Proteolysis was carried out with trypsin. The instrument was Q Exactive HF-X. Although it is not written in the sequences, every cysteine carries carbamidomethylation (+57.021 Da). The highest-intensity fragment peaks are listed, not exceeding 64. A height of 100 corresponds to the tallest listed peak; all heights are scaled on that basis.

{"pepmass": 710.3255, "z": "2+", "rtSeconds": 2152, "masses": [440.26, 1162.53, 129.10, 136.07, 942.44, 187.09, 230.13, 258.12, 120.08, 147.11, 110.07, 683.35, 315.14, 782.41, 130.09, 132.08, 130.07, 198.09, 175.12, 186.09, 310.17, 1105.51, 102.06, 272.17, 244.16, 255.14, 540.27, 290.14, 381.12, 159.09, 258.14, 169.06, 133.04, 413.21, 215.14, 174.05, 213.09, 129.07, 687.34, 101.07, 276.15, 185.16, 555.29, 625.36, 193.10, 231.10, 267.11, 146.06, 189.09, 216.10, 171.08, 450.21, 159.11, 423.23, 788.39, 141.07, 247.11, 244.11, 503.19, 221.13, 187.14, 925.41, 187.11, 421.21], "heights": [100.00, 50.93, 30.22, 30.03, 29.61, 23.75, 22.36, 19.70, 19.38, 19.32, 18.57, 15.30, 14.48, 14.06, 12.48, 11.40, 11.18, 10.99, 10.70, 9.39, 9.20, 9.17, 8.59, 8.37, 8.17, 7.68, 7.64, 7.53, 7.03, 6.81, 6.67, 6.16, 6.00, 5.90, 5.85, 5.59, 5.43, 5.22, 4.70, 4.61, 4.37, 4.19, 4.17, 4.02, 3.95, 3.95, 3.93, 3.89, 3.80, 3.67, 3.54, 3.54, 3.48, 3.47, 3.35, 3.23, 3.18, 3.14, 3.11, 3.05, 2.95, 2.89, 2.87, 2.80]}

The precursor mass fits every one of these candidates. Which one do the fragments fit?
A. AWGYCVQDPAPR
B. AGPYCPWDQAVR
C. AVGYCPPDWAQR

A
Matched b and y ion counts: 11 for A, 2 for B and 1 for C.

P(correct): 99%
What each peak is:
y1	175.12
y2	272.17
y4	440.26
y5	555.29
y6	683.35
y7	782.41
y8	942.44
y9	1105.51
y10	1162.53
b2	258.12
b3	315.14
y2-17	255.14
y4-17	423.23
y8-17	925.41
a2	230.13
internal DP	213.09
internal WG	244.11
internal GYC	381.12
internal CVQD	503.19
imm. Q	101.07
imm. C(cam)	133.04
imm. Y	136.07
imm. W	159.09